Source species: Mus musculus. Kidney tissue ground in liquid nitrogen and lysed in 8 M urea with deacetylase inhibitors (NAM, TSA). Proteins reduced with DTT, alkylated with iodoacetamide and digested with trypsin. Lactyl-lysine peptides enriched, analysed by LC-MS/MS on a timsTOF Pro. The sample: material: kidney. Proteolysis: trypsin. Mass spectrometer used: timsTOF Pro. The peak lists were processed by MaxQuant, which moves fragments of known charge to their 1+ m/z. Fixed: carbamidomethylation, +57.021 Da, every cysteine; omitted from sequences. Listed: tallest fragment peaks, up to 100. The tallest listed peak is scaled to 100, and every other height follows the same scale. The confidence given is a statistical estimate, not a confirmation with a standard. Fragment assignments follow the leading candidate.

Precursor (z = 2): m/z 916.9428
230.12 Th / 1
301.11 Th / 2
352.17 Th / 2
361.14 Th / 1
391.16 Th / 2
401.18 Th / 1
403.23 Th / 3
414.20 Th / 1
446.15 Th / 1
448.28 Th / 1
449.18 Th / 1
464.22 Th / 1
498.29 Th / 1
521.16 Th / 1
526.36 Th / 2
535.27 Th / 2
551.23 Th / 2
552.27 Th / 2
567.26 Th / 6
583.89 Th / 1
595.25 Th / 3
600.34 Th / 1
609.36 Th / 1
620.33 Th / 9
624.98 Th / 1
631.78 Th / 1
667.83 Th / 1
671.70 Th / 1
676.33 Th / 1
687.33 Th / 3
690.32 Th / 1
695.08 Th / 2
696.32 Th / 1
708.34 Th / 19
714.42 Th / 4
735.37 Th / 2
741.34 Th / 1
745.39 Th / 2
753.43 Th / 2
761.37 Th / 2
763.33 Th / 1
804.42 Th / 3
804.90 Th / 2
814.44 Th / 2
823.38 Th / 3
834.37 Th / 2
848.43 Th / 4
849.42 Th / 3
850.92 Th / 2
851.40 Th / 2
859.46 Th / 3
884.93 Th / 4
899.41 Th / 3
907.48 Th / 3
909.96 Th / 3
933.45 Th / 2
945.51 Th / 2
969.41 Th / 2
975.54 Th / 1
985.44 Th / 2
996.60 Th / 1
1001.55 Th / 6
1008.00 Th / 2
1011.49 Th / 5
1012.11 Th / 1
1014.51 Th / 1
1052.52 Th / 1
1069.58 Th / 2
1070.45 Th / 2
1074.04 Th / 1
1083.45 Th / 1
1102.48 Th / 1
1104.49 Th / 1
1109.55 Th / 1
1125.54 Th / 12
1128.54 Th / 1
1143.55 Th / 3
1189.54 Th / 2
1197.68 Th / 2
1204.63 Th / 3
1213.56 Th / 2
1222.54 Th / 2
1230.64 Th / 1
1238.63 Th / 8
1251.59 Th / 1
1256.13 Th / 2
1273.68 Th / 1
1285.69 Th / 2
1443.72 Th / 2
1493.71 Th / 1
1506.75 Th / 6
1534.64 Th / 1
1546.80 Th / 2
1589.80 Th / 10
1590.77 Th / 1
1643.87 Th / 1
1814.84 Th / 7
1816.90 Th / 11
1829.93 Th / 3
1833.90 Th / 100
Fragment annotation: 448.28 y3 +SK(+86.04)K; 620.33 y5 +GD; 848.43 y7 +EV; 1011.49 y8 +Y; 1125.54 y9 +N; 1238.63 y10 +I; 1589.80 y13 +FGF; 391.16 b3 +DQF; 595.25 b5 +GF; 708.34 b6 +I; 985.44 b8 +NY; 1213.56 b10 +EV; 850.92 y14-NH3^2+; 690.32 b6-H2O; 352.17 internal-FGF
Leading candidate: DQFGFINYEVGDSK(+86.04)K (tentative) or DQFGFINYEVGDSKK(+86.04) (doubtful)
Measured neutral mass: 1831.871 Da